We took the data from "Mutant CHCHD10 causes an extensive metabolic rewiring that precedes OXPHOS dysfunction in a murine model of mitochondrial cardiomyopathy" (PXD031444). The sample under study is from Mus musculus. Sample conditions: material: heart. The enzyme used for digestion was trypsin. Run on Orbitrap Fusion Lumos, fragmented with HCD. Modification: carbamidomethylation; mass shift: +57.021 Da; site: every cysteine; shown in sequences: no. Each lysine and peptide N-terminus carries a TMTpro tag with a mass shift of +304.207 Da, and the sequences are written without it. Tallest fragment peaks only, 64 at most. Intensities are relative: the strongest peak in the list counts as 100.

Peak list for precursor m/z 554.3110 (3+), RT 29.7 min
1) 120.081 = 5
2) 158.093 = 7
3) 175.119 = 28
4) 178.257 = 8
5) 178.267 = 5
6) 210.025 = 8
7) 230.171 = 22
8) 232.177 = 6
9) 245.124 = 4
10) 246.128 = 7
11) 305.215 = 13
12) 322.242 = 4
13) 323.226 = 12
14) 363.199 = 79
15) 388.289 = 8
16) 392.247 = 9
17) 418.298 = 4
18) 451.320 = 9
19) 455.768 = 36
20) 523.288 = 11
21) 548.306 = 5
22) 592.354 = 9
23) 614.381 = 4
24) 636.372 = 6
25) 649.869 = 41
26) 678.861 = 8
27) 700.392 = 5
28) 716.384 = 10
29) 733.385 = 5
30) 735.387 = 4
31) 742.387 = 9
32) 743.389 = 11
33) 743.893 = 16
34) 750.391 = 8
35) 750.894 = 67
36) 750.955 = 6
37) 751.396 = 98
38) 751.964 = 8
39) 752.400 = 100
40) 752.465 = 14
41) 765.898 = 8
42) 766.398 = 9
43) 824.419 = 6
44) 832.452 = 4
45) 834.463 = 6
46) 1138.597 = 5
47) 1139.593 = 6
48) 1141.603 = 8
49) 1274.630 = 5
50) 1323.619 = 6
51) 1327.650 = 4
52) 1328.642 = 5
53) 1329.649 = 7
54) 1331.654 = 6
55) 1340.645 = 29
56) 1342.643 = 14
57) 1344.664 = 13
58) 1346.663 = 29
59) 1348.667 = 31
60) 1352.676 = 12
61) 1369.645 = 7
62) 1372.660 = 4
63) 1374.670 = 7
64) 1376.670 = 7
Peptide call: SMLDKDTSR
Estimated confidence: very strong, 99%
Chemical formula: C57[13C]14H123N15[15N]4O23S | Calculated mass: 1659.9111 Da | Precursor error: +0.0 ppm | Explained intensity: 37% | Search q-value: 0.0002 | Precursor neutral mass: 1659.911 Da
Explained peaks: 175.119 -> y1 | 363.199 -> y3 | 455.768 -> y5^2 | 392.247 -> b1 | 523.288 -> b2 | 636.372 -> b3 | 751.396 -> b4 | 592.354 -> b5^2 | 649.869 -> b6^2 | 700.392 -> b7^2 | 158.093 -> y1-NH3 | 245.124 -> y2-NH3 | 733.385 -> b4-H2O | 548.306 -> prec-H2O^3 | 305.215 -> intact tag